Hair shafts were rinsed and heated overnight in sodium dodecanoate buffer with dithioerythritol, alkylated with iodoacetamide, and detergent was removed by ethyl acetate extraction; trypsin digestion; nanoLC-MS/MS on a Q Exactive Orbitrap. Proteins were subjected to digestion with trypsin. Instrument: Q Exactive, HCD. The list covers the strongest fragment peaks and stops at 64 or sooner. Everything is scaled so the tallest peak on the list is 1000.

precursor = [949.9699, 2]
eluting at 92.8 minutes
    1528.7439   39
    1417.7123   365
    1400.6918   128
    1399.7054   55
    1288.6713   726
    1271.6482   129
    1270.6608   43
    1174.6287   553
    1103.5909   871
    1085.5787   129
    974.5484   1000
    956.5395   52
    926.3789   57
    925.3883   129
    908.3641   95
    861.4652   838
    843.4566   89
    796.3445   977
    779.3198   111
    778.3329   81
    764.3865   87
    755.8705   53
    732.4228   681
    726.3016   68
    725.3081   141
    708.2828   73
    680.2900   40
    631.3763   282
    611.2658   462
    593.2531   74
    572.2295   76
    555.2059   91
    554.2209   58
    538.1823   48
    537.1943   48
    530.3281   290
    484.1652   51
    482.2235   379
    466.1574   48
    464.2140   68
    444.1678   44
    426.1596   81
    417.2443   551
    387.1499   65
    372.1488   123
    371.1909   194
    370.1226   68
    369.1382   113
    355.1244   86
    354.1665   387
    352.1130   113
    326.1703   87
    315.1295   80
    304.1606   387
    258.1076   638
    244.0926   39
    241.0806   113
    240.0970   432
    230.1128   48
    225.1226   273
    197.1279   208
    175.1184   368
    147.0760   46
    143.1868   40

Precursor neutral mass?
The neutral mass is 1897.925 Da, from (m/z − 1.00728) × 2.

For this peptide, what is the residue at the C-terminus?
R (arginine).

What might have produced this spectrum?
(pyro)-QLEQENAELETTLLER, probability 0.99

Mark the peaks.
  175.12 y1+
  197.13 a2+
  225.12 b2+
  230.11 int EQ-CO
  240.10 int EQ-H2O
  244.09 int EN
  258.11 int EQ
  304.16 y2+
  315.13 int ENA
  326.17 a3+
  354.17 b3+
  369.14 int EQE-H2O
  371.19 int LEQ
  372.15 int QEN
  387.15 int EQE
  417.24 y3+
  444.17 int ENAE
  464.21 b4-H2O+
  482.22 b4+
  530.33 y4+
  593.25 b5-H2O+
  611.27 b5+
  631.38 y5+
  708.28 b6-NH3+
  725.31 b6+
  732.42 y6+
  764.39 y13-H2O++
  778.33 b7-H2O+
  779.32 b7-NH3+
  796.34 b7+
  843.46 y7-H2O+
  861.47 y7+
  908.36 b8-NH3+
  925.39 b8+
  956.54 y8-H2O+
  974.55 y8+
  1085.58 y9-H2O+
  1103.59 y9+
  1174.63 y10+
  1270.66 y11-H2O+
  1271.65 y11-NH3+
  1288.67 y11+
  1399.71 y12-H2O+
  1400.69 y12-NH3+
  1417.71 y12+
  1528.74 y13-NH3+